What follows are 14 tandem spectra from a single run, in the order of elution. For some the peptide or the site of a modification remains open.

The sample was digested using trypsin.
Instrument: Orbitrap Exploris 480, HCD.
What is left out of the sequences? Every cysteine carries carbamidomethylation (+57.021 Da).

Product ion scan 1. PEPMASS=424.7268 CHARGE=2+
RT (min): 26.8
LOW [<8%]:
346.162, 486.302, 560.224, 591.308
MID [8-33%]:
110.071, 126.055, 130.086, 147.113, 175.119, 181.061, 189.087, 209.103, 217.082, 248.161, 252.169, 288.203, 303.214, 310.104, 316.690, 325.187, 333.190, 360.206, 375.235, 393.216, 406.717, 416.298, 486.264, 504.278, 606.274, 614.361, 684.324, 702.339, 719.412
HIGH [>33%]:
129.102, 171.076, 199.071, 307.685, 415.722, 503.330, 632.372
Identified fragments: 129.102 (y1-18) | 130.086 (y1-17) | 147.113 (y1) | 189.087 (a2) | 199.071 (b2-18) | 217.082 (b2) | 252.169 (y4^2+) | 303.214 (y2) | 307.685 (y5-18^2+) | 316.690 (y5^2+) | 360.206 (y6^2+) | 415.722 (precursor-18^2+) | 416.298 (y3) | 486.264 (ESLR internal) | 486.302 (y4-17) | 503.330 (y4) | 614.361 (y5-18) | 632.372 (y5) | 702.339 (b6) | 719.412 (y6)
Ranked matches:
1. ESESLRK - 98%
Elemental formula: C34H61N11O14 | Error: -1.1 ppm | Bond coverage: 6 of 6

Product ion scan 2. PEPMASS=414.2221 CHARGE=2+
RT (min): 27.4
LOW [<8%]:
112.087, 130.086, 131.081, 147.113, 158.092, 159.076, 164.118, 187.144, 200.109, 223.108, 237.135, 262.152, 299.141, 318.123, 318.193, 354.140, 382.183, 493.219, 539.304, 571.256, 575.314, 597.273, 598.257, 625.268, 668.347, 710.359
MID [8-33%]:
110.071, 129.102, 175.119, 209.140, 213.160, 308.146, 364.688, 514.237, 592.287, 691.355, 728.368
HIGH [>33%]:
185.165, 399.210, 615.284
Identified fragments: 110.071 (imm. H) | 112.087 (imm. R-17) | 158.092 (y1-17) | 175.119 (y1) | 185.165 (a2) | 213.160 (b2) | 262.152 (y2) | 299.141 (y5-18^2+) | 308.146 (y5^2+) | 354.140 (TDH internal) | 364.688 (y6^2+) | 382.183 (y3-17) | 399.210 (y3) | 514.237 (y4) | 597.273 (y5-18) | 598.257 (y5-17) | 615.284 (y5) | 710.359 (y6-18) | 728.368 (y6)
Ranked matches:
1. VITDHSR - 98%
Elemental formula: C34H58N12O12 | Error: -0.1 ppm | Bond coverage: 6 of 6

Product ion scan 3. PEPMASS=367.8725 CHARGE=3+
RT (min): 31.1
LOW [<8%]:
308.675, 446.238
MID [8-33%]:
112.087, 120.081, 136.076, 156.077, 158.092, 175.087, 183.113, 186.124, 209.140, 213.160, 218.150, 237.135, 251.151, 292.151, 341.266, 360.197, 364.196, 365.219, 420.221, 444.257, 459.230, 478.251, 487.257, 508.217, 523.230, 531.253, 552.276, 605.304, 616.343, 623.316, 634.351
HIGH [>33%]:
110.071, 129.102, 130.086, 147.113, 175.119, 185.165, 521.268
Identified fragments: 112.087 (imm. R-17) | 129.102 (y1-18) | 130.086 (y1-17) | 147.113 (y1) | 364.196 (b6^2+) | 478.251 (b8^2+)
Ranked matches:
1. RAVEDRLDK - 55%
2. anything else - 45%

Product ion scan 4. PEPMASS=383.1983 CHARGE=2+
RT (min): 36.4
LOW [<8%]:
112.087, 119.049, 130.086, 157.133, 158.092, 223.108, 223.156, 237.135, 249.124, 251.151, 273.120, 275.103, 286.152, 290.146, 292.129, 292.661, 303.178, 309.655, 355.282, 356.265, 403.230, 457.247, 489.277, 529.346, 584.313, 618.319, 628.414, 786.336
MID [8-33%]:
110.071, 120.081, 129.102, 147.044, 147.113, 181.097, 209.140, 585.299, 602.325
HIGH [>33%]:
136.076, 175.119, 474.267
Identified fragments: none
Ranked matches: no confident match

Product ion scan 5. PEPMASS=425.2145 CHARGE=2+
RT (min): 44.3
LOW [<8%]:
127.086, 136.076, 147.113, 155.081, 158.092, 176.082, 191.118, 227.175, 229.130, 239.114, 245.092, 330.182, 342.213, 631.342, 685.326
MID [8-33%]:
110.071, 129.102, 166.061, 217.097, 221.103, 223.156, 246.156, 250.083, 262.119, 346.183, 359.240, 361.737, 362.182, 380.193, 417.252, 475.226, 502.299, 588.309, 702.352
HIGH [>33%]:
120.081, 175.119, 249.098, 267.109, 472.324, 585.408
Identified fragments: 120.081 (imm. F) | 158.092 (y1-17) | 175.119 (y1) | 245.092 (b2-17) | 262.119 (b2) | 346.183 (y3) | 475.226 (y4) | 588.309 (y5) | 685.326 (y6-17) | 702.352 (y6)
Ranked matches:
1. FNIEGNR - 95%
Elemental formula: C36H56N12O12 | Error: +0.4 ppm | Bond coverage: 5 of 6

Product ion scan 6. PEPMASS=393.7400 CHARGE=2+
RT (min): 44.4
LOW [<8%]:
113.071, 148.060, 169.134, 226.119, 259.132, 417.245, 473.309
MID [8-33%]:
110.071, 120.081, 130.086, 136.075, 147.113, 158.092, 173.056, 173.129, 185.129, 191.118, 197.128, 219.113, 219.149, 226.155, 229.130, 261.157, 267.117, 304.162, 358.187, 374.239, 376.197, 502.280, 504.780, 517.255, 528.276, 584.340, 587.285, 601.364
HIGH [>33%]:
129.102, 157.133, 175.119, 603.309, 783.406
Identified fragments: none
Ranked matches: not identified

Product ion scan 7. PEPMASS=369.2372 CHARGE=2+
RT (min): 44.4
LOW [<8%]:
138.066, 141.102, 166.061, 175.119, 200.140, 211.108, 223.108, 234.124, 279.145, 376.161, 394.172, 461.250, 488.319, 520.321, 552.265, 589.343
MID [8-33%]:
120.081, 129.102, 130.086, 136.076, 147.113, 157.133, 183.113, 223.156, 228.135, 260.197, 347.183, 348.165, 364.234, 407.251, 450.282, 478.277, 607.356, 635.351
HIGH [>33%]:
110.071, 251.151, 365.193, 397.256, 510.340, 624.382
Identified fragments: none
Ranked matches: not identified

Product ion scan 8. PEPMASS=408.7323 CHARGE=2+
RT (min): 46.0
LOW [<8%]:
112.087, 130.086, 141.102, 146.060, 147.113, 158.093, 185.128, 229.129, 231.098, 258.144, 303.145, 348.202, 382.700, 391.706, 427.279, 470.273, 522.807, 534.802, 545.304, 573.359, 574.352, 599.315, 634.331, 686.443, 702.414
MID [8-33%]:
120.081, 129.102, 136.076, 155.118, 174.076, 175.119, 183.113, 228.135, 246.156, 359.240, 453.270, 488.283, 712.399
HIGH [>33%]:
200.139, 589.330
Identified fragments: 112.087 (imm. R-17) | 158.093 (y1-17) | 175.119 (y1) | 185.128 (LA internal) | 200.139 (a2) | 228.135 (b2) | 229.129 (y2-17) | 231.098 (TE internal) | 246.156 (y2) | 359.240 (y3) | 470.273 (y4-18) | 488.283 (y4) | 589.330 (y5) | 702.414 (y6)
Ranked matches:
1. NLTELAR - 98%
Elemental formula: C34H61N11O12 | Error: -0.1 ppm | Bond coverage: 6 of 6

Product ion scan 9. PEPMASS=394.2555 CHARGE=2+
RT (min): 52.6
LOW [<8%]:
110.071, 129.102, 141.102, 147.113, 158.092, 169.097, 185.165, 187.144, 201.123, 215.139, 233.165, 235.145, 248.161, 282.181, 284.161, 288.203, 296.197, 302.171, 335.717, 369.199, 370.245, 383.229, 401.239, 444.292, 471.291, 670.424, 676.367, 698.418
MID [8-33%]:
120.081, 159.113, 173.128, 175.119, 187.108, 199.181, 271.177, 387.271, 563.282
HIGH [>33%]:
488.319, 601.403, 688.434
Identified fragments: 158.092 (y1-17) | 159.113 (a2) | 169.097 (b2-18) | 173.128 (SI-28 internal) | 175.119 (y1) | 187.108 (b2) | 187.144 (IT-28 internal) | 201.123 (SI internal) | 215.139 (IT internal) | 271.177 (y2-17) | 282.181 (b3-18) | 284.161 (SIT-18 internal) | 288.203 (y2) | 302.171 (SIT internal) | 335.717 (y6-18^2+) | 370.245 (y3-17) | 383.229 (b4-18) | 387.271 (y3) | 401.239 (b4) | 471.291 (y4-17) | 488.319 (y4) | 601.403 (y5) | 670.424 (y6-18) | 688.434 (y6)
Ranked matches:
1. VSITVIR - 98%
Elemental formula: C35H66N10O10 | Error: +0.1 ppm | Bond coverage: 6 of 6

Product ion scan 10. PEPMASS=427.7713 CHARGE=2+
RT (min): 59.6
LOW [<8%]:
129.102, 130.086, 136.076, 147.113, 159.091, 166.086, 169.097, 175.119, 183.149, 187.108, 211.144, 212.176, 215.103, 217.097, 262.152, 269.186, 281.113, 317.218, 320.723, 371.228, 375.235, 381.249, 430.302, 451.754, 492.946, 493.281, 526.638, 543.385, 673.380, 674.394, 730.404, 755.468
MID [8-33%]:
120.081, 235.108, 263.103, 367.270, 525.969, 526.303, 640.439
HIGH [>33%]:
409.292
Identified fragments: 129.102 (y1-18) | 130.086 (y1-17) | 147.113 (y1) | 187.108 (a2) | 215.103 (b2) | 317.218 (y3) | 320.723 (y6^2+) | 430.302 (y4) | 543.385 (y5) | 640.439 (y6) | 755.468 (y7)
Ranked matches:
1. VDPLIGLK - 45%
2. VDPLLGLK - 45%
These differ only by I and L, which have the same mass.

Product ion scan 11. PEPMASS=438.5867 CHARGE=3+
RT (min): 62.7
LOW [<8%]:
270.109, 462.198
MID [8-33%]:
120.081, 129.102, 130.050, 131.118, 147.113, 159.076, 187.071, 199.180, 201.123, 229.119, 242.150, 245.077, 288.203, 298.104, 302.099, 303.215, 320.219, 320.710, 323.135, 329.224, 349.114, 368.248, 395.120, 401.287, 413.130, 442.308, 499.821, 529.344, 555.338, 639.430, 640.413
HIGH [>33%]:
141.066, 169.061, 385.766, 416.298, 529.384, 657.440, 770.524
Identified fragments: none
Ranked matches: unassigned

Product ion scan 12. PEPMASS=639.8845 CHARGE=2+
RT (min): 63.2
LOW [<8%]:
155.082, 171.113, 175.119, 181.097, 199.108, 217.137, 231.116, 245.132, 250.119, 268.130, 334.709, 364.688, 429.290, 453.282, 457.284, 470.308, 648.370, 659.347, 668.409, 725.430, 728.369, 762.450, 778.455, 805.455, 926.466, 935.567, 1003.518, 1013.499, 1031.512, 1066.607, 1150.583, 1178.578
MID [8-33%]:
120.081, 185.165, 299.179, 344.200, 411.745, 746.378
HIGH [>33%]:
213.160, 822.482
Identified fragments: 155.082 (PG internal) | 171.113 (PT-28 internal) | 175.119 (y1) | 181.097 (PT-18 internal) | 185.165 (a2) | 199.108 (PT internal) | 213.160 (b2) | 217.137 (MI-28 internal) | 231.116 (VM internal) | 245.132 (MI internal) | 334.709 (y6^2+) | 344.200 (b3) | 411.745 (y8^2+) | 429.290 (a4) | 453.282 (y4-17) | 457.284 (b4) | 470.308 (y4) | 668.409 (y6) | 725.430 (y7) | 805.455 (y8-17) | 822.482 (y8) | 935.567 (y9) | 1066.607 (y10)
Ranked matches:
1. LVMIPGPTPVVR - 99%
Elemental formula: C59H103N15O14S | Error: +1.2 ppm | Bond coverage: 7 of 11

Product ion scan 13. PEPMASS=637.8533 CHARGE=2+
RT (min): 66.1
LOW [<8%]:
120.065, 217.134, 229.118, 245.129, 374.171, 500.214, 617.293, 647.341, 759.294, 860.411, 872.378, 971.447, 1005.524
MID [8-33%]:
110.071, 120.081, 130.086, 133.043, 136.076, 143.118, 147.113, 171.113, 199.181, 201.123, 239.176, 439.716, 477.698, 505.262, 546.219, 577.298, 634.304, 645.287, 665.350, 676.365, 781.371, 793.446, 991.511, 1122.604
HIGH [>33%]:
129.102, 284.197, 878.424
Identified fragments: none
Ranked matches: no confident match

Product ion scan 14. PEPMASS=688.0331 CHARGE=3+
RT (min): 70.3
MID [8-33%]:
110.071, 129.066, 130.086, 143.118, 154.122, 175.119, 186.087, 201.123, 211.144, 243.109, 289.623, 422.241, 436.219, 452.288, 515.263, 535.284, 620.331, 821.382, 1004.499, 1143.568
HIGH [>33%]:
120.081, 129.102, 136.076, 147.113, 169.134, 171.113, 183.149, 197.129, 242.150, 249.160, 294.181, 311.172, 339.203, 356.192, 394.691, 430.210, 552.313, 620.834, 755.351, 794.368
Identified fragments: none
Ranked matches: no confident match